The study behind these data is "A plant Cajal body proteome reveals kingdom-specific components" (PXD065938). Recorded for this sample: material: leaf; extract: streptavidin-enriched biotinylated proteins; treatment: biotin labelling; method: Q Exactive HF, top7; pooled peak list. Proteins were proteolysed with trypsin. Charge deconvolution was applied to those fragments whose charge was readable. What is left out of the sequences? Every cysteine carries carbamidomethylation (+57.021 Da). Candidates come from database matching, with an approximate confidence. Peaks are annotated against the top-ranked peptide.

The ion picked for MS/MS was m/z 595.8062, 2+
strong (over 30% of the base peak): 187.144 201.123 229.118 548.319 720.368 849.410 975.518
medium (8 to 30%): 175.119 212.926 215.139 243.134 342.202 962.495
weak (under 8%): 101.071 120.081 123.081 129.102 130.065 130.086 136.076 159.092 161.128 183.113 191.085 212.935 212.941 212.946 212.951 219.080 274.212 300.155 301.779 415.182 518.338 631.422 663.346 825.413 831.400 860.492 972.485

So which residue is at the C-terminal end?
It is arginine (R).

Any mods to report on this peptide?
The answer is no.

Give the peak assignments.
y1 +R	175.119
y4 +PYL	548.319
y5 +D	663.346
y6 +G	720.368
y7 +E	849.410
y8 +L	962.495
b2 +DL	229.118
b3 +L	342.202
y7-H2O	831.400
a2	201.123
LE-CO internal	215.139
LE internal	243.134
LEG internal	300.155
LEGD internal	415.182
Y immonium	136.076

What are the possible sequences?
DLLEGDPYLR
Estimated confidence: 99%

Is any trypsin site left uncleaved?
No missed cleavages.

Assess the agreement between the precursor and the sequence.
The calculated m/z comes out at 595.8062, for an error of 0.0 ppm.